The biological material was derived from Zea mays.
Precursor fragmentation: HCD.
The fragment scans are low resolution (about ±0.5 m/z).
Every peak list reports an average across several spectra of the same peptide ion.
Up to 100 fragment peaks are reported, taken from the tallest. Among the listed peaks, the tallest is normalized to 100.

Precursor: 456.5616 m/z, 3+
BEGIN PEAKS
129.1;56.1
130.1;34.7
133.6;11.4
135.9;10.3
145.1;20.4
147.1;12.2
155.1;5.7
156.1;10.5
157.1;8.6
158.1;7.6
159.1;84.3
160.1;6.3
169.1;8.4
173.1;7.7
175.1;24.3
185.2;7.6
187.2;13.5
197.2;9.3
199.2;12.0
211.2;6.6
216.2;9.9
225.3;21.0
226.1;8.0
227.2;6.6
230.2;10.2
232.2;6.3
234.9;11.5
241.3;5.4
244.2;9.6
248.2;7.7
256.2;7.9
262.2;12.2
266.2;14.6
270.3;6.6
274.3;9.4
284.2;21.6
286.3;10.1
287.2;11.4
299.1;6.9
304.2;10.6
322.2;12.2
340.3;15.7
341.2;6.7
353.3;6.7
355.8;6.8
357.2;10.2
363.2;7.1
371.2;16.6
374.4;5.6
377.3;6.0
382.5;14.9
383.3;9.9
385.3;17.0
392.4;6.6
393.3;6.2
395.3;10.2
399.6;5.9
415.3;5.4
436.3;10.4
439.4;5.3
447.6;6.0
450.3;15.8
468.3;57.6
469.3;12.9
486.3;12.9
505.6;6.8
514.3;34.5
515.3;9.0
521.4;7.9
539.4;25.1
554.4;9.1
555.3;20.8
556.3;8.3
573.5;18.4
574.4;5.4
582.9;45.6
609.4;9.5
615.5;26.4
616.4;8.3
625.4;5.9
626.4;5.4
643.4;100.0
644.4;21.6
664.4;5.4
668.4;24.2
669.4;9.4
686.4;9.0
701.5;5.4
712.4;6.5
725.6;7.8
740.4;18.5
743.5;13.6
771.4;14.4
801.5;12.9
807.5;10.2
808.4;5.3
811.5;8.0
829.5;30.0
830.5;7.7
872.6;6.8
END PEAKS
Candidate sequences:
1. RVEEEWAPSHK	99%
Monoisotopic mass: 1366.6630 Da
Intensity explained: 44%
Residues whose order the peaks leave open: R1-V2
Matched peaks: 129.1 is a1 or y1-18 | 147.1 is y1 | 159.1 is immonium W | 234.9 is y4^2+ | 256.2 is b2 | 266.2 is y2-18 | 270.3 is y5^2+ | 284.2 is y2 | 322.2 is b5^2+ | 353.3 is y3-18 | 371.2 is y3 | 385.3 is b3 | 415.3 is b6^2+ | 450.3 is y4-18 | 468.3 is y4 | 469.3 is y4 13C | 486.3 is a4 | 514.3 is b4 | 515.3 is b4 13C | 521.4 is y5-18 | 539.4 is y5 | 625.4 is b5-18 | 643.4 is b5 | 644.4 is b5 13C | 725.6 is y6 | 811.5 is b6-18 | 829.5 is b6 | 830.5 is b6 13C